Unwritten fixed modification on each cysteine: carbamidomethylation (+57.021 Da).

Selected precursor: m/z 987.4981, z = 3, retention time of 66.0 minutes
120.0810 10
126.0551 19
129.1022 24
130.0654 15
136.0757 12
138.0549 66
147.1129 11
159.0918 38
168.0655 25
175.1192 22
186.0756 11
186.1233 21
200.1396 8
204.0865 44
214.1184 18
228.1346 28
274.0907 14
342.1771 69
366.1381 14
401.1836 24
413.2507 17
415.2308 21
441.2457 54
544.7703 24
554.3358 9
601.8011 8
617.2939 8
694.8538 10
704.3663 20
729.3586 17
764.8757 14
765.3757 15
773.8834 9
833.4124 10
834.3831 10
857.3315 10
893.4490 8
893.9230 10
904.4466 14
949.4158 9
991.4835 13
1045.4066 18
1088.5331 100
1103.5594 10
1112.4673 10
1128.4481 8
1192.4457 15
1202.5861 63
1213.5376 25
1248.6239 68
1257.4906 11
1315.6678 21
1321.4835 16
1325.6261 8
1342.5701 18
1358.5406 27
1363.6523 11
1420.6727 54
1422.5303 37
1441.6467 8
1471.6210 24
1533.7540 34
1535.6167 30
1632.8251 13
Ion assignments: 159.0918 [W immonium] | 175.1192 [y1] | 413.2507 [internal GVQK] | 544.7703 [y11 2+] | 601.8011 [b11 2+] | 617.2939 [b6] | 694.8538 [b12 2+] | 704.3663 [y7] | 729.3586 [b13-H2O 2+] | 764.8757 [b14-H2O 2+] | 765.3757 [b14-NH3 2+] | 773.8834 [b14 2+] | 833.4124 [y8] | 904.4466 [y9] | 991.4835 [y10] | 1088.5331 [y11] | 1103.5594 [b10] | 1202.5861 [b11] | 1315.6678 [y13]
Candidate: VVM(ox)DGVQKTEVWSAVLNPSAEGGSQTVR
Chance of being right: 90%
Formula: C126H206N36O44S
Monoisotopic mass: 2959.4709 Da
Error: +0.5 ppm
Backbone bonds with an ion: 12 of 27
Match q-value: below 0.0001
From protein: Complement component c3b, tandem duplicate 1 (LOC127354096, A0A8C4GSL5)
Location: 1047-1074
Neutral mass: 2959.472 Da
Stretches of unproven order: V1-V6, Q7-E10, S13-A14, L16-N17, G22-V27
Likely also present: LNNVLTEM(ox)GMTDM(ox)FGDR, charge 2, m/z 988.43; its peaks: 228.1346 [b2] | 342.1771 [b3] | 441.2457 [b4] | 1045.4066 [y9] | 1192.4457 [y10] | 1321.4835 [y11] | 1422.5303 [y12] | 1535.6167 [y13]

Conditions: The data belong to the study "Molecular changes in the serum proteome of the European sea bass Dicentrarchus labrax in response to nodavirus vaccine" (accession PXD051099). The sample was obtained from Dicentrarchus labrax. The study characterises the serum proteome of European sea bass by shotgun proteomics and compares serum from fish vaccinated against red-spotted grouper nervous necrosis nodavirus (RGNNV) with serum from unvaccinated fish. Experimental condition: material: blood serum. Protein cleavage by trypsin. Instrument of acquisition: Orbitrap Exploris 480.